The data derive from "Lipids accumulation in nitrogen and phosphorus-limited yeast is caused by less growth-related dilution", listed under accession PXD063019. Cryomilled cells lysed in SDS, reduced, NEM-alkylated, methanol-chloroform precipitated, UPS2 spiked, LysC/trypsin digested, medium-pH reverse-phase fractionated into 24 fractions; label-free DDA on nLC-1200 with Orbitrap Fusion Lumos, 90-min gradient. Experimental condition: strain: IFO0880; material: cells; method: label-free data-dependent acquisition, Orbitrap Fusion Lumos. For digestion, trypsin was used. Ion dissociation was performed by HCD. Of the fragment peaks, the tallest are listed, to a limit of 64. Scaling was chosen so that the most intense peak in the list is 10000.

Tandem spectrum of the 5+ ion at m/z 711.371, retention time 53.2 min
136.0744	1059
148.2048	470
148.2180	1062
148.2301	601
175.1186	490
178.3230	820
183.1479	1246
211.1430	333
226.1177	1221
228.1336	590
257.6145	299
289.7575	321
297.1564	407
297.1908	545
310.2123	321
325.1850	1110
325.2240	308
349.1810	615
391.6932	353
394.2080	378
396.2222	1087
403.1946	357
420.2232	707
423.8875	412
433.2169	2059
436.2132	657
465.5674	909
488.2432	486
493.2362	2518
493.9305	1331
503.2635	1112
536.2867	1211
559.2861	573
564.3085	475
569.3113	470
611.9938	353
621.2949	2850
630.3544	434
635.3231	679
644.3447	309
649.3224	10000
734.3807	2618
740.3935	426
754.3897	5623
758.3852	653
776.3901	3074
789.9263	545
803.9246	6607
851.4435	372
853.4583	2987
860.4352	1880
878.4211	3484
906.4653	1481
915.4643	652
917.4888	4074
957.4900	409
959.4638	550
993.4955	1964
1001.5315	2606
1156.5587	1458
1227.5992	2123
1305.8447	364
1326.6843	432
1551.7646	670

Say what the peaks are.
136.0744 [Imm-Y], 175.1186 [y1+], 183.1479 [int. PI-CO], 211.1430 [int. PI], 226.1177 [int. PQ], 228.1336 [int. VQ], 297.1564 [int. QPA], 310.2123 [int. PIV], 325.1850 [int. VQP], 349.1810 [y3+], 394.2080 [y8-H2O++], 396.2222 [int. VQPA], 420.2232 [int. PPPQ], 433.2169 [b12+++], 436.2132 [y4+], 465.5674 [b13+++], 488.2432 [b9++], 493.2362 [y5+], 503.2635 [b14+++], 536.2867 [b15+++], 559.2861 [int. PGAVAY], 569.3113 [b16+++], 611.9938 [b17+++], 621.2949 [y6+], 644.3447 [b18+++], 649.3224 [b12++], 734.3807 [y7+], 754.3897 [b14++], 776.3901 [y16++], 803.9246 [b15++], 853.4583 [b16++], 860.4352 [y18++], 878.4211 [b8+], 906.4653 [y9+], 915.4643 [y19-H2O++], 917.4888 [b17++], 993.4955 [y10+], 1001.5315 [b19++], 1156.5587 [y11+], 1227.5992 [y12+], 1551.7646 [y16+]

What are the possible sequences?
RSHSSVSHPPPQPIVVQPAPGAVAYSTALQGSSSR
Est. probability: 99%

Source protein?
serine C-palmitoyltransferase (FGENESH: predicted gene_12.208, A0A0K3CNB9, Rhodotorula toruloides), residues 491 to 525.

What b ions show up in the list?
b8, b9, b12, b13, b14, b15, b16, b17, b18 and b19.

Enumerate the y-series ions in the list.
y1, y3, y4, y5, y6, y7, y9, y10, y11, y12, y16 and y18.

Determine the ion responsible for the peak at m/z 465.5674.
The peak at m/z 465.5674 is the ion b13+++, which here means the first 13 residues (RSHSSVSHPPPQP), charge 3+.